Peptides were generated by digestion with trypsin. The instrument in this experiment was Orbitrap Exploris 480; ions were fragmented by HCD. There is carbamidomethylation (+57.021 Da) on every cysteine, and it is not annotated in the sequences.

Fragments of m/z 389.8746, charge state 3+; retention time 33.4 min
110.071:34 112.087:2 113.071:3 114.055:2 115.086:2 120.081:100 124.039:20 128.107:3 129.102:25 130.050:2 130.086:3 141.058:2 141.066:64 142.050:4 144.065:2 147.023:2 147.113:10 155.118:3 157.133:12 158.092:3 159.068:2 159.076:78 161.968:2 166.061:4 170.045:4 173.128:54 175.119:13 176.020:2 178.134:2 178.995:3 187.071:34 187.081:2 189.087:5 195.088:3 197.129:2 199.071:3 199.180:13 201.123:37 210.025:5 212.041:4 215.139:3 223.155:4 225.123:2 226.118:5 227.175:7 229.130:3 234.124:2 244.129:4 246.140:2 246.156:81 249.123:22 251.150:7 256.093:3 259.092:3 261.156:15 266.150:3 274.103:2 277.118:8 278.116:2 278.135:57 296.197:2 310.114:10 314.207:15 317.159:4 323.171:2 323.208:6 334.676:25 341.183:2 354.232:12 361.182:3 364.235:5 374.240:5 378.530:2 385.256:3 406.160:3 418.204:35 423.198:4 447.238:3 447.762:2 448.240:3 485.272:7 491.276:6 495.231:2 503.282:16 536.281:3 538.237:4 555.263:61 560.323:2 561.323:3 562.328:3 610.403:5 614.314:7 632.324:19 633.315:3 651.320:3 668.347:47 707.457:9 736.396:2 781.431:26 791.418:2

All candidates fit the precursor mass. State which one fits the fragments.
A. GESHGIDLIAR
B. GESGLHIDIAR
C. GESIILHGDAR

Answer: C
The matched b and y ions number 6 for A, 6 for B and 13 for C.

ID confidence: 99%
Peak labels:
mz,ion
246.16,y2
159.08,a2
555.26,y5
278.14,y5^2
173.13,internal-SI-CO
668.35,y6
201.12,internal-SI
418.20,y4
187.07,b2
110.07,immonium H
781.43,y7
334.68,y6^2
314.21,internal-SII
199.18,internal-II-CO
175.12,y1
310.11,internal-HGD
251.15,internal-LH
227.18,internal-II
491.28,y9^2
364.24,internal-ILH
223.16,internal-LH-CO
423.20,internal-LHGD
538.24,y5-NH3
229.13,y2-NH3
158.09,y1-NH3
256.09,b3-H2O
195.09,internal-HG
361.18,y3
651.32,y6-NH3
447.76,y8^2
274.10,b3
296.20,internal-SII-H2O
112.09,immonium R-NH3